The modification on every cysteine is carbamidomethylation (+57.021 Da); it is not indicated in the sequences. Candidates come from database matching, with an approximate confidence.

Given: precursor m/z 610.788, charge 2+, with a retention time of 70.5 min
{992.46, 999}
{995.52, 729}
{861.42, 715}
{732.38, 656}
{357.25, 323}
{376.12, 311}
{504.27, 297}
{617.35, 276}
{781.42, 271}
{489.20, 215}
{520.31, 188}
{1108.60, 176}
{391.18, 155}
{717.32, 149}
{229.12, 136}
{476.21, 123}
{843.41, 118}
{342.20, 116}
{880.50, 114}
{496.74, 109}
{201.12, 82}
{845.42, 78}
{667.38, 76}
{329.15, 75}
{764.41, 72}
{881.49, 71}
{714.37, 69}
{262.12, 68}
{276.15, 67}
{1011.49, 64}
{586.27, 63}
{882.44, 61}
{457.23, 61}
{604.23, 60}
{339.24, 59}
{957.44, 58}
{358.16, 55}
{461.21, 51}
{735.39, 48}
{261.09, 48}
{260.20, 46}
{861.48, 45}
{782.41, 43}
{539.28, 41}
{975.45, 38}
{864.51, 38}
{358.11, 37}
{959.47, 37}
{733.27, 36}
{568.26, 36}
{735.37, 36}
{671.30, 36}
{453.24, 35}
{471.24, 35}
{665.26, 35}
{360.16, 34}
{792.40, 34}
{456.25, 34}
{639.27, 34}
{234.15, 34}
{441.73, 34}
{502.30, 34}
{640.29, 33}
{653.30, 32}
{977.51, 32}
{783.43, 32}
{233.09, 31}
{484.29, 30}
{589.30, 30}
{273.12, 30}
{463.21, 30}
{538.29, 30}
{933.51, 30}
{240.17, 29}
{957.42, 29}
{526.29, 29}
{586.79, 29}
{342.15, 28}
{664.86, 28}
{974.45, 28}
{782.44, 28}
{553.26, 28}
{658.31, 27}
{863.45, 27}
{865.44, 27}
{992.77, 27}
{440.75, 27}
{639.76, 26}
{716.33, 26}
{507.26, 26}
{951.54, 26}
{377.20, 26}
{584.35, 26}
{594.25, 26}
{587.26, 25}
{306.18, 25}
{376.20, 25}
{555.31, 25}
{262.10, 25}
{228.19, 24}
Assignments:
201.12 a2
229.12 b2
276.15 y2
342.15 b3-H2O
358.11 int. MED-H2O
360.16 b3
376.12 int. MED
391.18 y3
457.23 int. DIID
471.24 int. EDII
489.20 b4
496.74 y8++
504.27 y4
604.23 b5
617.35 y5
714.37 y6-H2O
717.32 b6
732.38 y6
843.41 y7-H2O
861.42 y7
974.45 y8-H2O
975.45 y8-NH3
992.46 y8
Proposed peptide: DIMEDIIDEK (99%)
Modified residues: none | Matched intensity: 50% | Bonds covered: 7 of 9 | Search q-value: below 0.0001 | Precursor neutral mass: 1219.561 Da | Order taken from the database: D1-I2, E9-K10
Probable co-eluting peptide: IIDVNFYPLK (2+), giving b3 342.20, y3 357.25, y4 520.31, b5 555.31, y5 667.38, y6 781.42, b7 865.44, y7 880.50, y8 995.52, y9 1108.60

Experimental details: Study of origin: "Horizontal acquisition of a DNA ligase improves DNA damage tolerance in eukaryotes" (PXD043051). The biological material was derived from Adineta vaga. Experimental condition: material: whole animal soluble protein extract. Proteins were cut into peptides with trypsin. The instrument used was timsTOF Pro.